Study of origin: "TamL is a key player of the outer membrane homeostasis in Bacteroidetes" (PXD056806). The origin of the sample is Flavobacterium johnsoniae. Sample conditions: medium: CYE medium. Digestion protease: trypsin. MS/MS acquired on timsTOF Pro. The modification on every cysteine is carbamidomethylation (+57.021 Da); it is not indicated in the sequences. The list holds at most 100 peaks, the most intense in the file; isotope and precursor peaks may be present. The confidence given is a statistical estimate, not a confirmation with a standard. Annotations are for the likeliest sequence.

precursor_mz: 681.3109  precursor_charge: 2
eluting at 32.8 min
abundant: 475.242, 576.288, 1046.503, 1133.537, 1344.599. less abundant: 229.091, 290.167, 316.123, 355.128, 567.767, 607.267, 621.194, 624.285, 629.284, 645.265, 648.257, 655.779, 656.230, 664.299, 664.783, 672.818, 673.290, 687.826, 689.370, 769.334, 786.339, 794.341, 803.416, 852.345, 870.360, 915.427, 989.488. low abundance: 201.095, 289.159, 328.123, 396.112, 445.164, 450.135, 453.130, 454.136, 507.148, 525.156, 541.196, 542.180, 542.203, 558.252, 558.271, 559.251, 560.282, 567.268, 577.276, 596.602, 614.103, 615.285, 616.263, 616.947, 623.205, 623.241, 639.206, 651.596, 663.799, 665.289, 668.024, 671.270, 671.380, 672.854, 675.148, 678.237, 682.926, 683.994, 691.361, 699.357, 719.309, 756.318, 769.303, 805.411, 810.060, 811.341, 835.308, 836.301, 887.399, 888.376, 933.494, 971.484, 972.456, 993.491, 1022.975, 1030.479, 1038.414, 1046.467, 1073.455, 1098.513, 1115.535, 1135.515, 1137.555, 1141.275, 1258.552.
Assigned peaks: 289.159: y2, 475.242: y3, 576.288: y4, 689.370: y5, 803.416: y6, 989.488: y8, 1046.503: y9, 1133.537: y10, 567.268: y10^2, 624.285: y11^2, 229.091: b2, 316.123: b3, 786.339: b8, 887.399: b9, 1073.455: b10, 558.271: y4-H2O, 559.251: y4-NH3, 915.427: y7-NH3, 971.484: y8-H2O, 972.456: y8-NH3, 1115.535: y10-H2O, 615.285: y11-H2O^2, 541.196: b6-H2O, 542.180: b6-NH3, 656.230: b7-NH3, 769.303: b8-NH3, 870.360: b9-NH3, 201.095: a2
Best match: NNSGGENITWNR
P(correct): 99%
Mods: none
Intensity explained: 54%
Cleavages seen: 9 of 11
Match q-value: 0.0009
From protein: SusC-like TonB-dependent receptor (Fjoh_0403, A5FMY7)
Position in protein: 460-471
Protein's organism: Flavobacterium johnsoniae
Specificity: one end was not made by the enzyme
Order not shown by the fragments: G5-E6, N11-R12